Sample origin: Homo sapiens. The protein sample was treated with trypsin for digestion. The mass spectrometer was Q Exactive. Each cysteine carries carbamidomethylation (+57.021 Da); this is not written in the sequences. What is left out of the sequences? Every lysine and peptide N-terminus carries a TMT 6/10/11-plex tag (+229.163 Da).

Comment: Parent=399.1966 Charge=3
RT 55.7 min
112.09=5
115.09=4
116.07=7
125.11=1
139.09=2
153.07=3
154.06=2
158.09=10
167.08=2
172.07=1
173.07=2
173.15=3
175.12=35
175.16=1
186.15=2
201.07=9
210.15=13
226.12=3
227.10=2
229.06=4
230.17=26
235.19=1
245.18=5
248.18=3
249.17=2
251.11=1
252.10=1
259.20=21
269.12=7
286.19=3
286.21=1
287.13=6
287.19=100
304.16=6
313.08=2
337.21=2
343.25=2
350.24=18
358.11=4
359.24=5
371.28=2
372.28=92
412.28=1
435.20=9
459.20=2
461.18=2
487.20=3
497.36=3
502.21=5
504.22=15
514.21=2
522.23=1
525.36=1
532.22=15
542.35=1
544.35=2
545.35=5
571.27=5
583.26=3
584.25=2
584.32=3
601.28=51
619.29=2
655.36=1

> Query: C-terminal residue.
That is arginine (R).

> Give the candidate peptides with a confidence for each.
GLPPS[Phospho]MER - very high

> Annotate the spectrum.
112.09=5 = Imm-R-NH3
115.09=4 = ?
116.07=7 = ?
125.11=1 = ?
139.09=2 = ?
153.07=3 = ?
154.06=2 = ?
158.09=10 = y1-NH3
167.08=2 = ?
172.07=1 = ?
173.07=2 = ?
173.15=3 = ?
175.12=35 = y1
175.16=1 = ?
186.15=2 = ?
201.07=9 = ?
210.15=13 = ?
226.12=3 = ?
227.10=2 = ?
229.06=4 = ?
230.17=26 = tag ion
235.19=1 = ?
245.18=5 = ?
248.18=3 = ?
249.17=2 = ?
251.11=1 = ?
252.10=1 = ?
259.20=21 = a1
269.12=7 = ?
286.19=3 = ?
286.21=1 = ?
287.13=6 = y2-NH3
287.19=100 = b1
304.16=6 = y2
313.08=2 = ?
337.21=2 = ?
343.25=2 = ?
350.24=18 = ?
358.11=4 = ?
359.24=5 = ?
371.28=2 = ?
372.28=92 = a2
412.28=1 = ?
435.20=9 = y3
459.20=2 = ?
461.18=2 = ?
487.20=3 = ?
497.36=3 = ?
502.21=5 = ?
504.22=15 = y4-H3PO4
514.21=2 = ?
522.23=1 = ?
525.36=1 = ?
532.22=15 = ?
542.35=1 = ?
544.35=2 = ?
545.35=5 = ?
571.27=5 = ?
583.26=3 = ?
584.25=2 = ?
584.32=3 = ?
601.28=51 = y5-H3PO4
619.29=2 = ?
655.36=1 = ?

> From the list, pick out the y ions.
y1, y2 and y3.

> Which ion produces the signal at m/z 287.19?
The m/z 287.19 peak is b1, meaning the first residue (G), charge 1+.

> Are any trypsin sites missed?
None.